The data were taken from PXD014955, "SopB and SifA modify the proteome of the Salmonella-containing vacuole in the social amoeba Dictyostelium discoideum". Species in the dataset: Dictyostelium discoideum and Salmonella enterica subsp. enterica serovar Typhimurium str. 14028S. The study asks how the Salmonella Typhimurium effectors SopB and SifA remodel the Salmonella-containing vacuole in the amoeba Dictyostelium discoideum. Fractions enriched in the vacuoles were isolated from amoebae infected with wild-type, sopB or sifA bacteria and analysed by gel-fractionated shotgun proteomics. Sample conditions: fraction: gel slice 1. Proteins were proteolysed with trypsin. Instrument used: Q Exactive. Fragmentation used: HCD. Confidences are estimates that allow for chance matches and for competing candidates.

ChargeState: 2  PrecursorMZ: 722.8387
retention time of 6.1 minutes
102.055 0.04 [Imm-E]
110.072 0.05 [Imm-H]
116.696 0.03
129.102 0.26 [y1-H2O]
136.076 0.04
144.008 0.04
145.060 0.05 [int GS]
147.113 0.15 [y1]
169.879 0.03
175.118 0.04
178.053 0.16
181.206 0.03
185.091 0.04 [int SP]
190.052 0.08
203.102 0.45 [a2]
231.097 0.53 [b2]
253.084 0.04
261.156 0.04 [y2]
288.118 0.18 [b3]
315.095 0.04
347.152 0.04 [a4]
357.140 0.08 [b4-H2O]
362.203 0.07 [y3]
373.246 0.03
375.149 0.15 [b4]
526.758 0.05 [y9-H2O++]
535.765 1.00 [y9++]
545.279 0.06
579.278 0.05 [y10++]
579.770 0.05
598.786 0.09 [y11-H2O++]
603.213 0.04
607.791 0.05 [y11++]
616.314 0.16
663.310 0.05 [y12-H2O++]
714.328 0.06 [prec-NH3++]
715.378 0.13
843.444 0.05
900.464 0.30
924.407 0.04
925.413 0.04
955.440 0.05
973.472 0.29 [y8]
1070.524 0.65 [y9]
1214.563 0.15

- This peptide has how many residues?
  Residue count: 13.

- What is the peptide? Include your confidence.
  TEGSPPTHFETNK
Match confidence: 0.99

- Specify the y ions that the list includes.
  y1, y2, y3, y8, y9, y10 and y11.